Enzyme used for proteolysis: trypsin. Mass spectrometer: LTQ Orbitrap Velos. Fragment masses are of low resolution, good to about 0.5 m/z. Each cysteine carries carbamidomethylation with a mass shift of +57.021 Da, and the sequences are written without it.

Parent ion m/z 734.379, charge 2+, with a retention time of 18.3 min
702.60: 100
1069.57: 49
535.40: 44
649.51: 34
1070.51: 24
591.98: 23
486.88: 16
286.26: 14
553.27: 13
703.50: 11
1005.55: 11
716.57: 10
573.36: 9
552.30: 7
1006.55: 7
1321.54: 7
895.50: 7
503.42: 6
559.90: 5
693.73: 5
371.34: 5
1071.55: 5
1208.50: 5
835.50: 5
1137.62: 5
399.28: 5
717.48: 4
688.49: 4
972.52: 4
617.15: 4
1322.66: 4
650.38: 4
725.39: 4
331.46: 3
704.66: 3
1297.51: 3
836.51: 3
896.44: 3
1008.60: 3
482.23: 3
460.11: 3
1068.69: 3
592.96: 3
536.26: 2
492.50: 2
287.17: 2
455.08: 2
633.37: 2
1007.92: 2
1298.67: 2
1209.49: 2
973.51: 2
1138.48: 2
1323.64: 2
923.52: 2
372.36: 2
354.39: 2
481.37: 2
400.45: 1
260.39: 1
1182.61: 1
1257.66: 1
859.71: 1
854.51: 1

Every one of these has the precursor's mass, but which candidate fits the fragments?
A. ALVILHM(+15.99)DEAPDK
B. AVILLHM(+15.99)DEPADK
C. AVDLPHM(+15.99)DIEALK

Option C.

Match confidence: confident
Interpreted peaks: y3 at 331.46, y5 at 573.36, y6 at 688.49, y7 at 835.50, y8 at 972.52, y8²⁺ at 486.88, y9 at 1069.57, y9²⁺ at 535.40, y10²⁺ at 591.98, y11²⁺ at 649.51, b3 at 286.26, b4 at 399.28, b6 at 633.37, b8 at 895.50, b9 at 1008.60, b10 at 1137.62, b11 at 1208.50, b12 at 1321.54, a4 at 371.34, precursor-H2O²⁺ at 725.39, b4+i at 400.45, y7+i at 836.51, b8+i at 896.44, y8+i at 973.51, y9+i at 1070.51, b10+i at 1138.48, b11+i at 1209.49, b12+i at 1322.66